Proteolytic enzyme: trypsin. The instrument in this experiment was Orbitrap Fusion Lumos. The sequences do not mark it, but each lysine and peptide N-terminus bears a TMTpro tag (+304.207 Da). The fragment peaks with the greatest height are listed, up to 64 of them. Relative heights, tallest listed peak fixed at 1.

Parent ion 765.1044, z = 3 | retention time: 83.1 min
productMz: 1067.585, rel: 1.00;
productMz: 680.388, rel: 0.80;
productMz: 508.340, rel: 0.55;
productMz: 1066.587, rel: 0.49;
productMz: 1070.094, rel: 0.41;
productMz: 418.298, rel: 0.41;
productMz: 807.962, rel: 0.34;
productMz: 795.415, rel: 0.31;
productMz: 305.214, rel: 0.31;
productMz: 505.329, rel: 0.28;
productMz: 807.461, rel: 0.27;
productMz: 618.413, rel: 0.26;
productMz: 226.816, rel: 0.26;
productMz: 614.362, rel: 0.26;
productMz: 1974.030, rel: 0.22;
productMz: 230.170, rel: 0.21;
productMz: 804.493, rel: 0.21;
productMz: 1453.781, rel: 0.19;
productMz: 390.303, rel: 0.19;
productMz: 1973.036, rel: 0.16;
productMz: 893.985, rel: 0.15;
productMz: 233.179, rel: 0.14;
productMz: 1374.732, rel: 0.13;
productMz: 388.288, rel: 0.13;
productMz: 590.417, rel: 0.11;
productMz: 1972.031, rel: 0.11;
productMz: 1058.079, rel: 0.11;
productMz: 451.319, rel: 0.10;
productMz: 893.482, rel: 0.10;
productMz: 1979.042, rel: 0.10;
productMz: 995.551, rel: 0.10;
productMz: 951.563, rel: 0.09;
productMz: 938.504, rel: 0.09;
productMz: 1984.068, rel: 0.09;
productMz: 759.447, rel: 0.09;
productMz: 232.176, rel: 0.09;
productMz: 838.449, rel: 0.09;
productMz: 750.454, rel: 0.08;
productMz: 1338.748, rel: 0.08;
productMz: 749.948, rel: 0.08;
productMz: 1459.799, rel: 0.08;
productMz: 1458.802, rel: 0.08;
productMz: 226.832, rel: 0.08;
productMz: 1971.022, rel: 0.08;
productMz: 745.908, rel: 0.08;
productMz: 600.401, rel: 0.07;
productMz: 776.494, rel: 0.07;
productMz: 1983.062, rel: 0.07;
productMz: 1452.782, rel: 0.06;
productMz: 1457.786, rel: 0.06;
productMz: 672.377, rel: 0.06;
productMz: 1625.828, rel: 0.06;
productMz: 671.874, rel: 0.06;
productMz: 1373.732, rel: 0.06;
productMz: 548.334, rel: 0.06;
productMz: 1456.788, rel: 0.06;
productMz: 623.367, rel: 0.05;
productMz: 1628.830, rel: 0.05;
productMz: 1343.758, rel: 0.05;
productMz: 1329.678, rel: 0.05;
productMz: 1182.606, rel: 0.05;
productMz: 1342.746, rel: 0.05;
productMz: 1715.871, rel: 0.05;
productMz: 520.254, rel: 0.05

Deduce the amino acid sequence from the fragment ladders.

The precursor, m/z 765.1044 with charge state 3+, has neutral mass 2292.291 Da.

In the y series, reading runs from the C-terminus and begins at water plus a proton (19.018):
y1 451.319: +432.301 = K(+304.21)
y2 508.340: +57.021 = G
y3 623.367: +115.027 = D
y4 680.388: +57.021 = G
y5 795.415: +115.027 = a gap consistent with D
y7 1342.746: +547.331 = possibly D + K(+304.21)
From the last y ion to the intact peptide (MH+): 950.55 = a gap of unknown composition

b ions, from the N-terminus, starting at a proton (1.007):
b1 418.298: +417.291 = L/I with the terminal +304.21
b2 505.329: +87.031 = S
b3 618.413: +113.084 = L/I
b4 804.493: +186.080 = W
b5 951.563: +147.070 = F
b6 1066.587: +115.024 = D

From b 1066.587, y 795.415 and the neutral mass: 432.30 = K(+304.21)

Sequence with mass gaps: LSLWFDK{115.027}GDGK. L stands for leucine or isoleucine, which have the same mass.

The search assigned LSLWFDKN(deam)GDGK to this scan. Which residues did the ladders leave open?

115.027 = N(deam) (calculated 115.027)
Peptide mass: 2292.294 Da (calculated).

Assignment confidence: confident
Ions assigned: 305.214 is cleaved tag, 390.303 is a1, 418.298 is b1, 451.319 is y1, 505.329 is b2, 508.340 is y2, 548.334 is internal DK, 590.417 is a3, 600.401 is b3-H2O, 614.362 is y6^2+, 618.413 is b3, 623.367 is y3, 671.874 is y7^2+, 672.377 is y7^2+ isotope, 680.388 is y4, 749.948 is b7^2+, 750.454 is b7^2+ isotope, 776.494 is a4, 795.415 is y5, 804.493 is b4, 807.461 is b8^2+, 807.962 is b8^2+ isotope, 838.449 is y9^2+, 893.482 is b10^2+, 893.985 is b10^2+ isotope, 938.504 is y11^2+, 951.563 is b5, 1066.587 is b6, 1342.746 is y7, 1343.758 is y7 isotope